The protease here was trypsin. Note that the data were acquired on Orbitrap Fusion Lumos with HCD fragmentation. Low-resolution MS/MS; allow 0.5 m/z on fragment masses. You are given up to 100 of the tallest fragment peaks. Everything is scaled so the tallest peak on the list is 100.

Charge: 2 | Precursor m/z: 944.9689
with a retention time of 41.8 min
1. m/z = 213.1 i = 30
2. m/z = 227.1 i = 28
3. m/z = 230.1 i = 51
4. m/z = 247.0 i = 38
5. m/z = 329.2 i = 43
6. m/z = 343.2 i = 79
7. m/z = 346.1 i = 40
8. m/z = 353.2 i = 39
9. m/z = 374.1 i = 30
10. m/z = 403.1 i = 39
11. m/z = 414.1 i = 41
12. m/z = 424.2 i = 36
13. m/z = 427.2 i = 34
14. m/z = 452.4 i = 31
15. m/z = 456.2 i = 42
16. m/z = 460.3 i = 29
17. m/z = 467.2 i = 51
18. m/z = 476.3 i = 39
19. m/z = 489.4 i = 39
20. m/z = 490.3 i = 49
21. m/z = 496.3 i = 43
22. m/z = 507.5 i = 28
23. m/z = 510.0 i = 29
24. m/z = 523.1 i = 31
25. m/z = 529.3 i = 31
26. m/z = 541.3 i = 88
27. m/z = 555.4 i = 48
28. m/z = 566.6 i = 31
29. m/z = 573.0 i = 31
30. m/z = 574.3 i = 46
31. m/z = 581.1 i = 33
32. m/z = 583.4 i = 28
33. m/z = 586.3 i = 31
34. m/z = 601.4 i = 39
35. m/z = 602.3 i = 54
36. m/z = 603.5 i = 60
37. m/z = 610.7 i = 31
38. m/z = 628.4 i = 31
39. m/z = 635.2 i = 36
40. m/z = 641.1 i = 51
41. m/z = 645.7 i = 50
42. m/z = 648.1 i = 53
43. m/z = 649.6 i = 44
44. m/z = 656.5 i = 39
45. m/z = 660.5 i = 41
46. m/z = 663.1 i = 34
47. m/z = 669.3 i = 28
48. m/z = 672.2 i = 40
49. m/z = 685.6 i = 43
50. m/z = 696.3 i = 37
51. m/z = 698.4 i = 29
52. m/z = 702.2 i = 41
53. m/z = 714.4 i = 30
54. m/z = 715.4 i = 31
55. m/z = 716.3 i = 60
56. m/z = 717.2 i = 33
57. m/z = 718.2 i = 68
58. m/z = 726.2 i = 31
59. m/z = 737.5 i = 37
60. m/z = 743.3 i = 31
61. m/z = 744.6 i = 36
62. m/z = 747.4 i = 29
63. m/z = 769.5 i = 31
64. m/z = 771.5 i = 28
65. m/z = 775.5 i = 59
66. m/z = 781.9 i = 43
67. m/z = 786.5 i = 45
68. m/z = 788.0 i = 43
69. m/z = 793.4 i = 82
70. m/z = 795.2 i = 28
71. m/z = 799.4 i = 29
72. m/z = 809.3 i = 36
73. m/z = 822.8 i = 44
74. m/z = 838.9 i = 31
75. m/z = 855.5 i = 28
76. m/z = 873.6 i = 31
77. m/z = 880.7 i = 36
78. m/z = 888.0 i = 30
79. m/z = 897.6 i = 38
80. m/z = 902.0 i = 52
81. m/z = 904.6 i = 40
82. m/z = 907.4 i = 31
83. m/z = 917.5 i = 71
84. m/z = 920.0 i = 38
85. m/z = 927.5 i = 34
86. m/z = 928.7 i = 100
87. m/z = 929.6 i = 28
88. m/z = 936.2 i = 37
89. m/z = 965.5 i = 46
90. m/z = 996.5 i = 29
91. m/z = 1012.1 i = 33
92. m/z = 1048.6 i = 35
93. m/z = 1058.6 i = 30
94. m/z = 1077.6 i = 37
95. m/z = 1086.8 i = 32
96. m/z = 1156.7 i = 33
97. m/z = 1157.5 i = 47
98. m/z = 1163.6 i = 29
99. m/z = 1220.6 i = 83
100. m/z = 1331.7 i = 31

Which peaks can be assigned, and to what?
374.1 [y3 +NIK], 489.4 [y4 +D], 602.3 [y5 +I], 715.4 [y6 +I], 1163.6 [y10], 1220.6 [y11 +G], 213.1 [b2 +(-17.03)-QT], 541.3 [b5 +VND], 669.3 [b6 +Q], 726.2 [b7 +G], 795.2 [b8-H2O], 698.4 [y6-NH3 or a7], 1058.6 [y9-H2O or b10-NH3], 936.2 [precursor-H2O++]

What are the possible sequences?
1. (-17.03)-QTVNDQGSFDVIIDNIK (99%)

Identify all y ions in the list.
y3, y4, y5, y6, y10 and y11.

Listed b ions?
b2, b5, b6 and b7.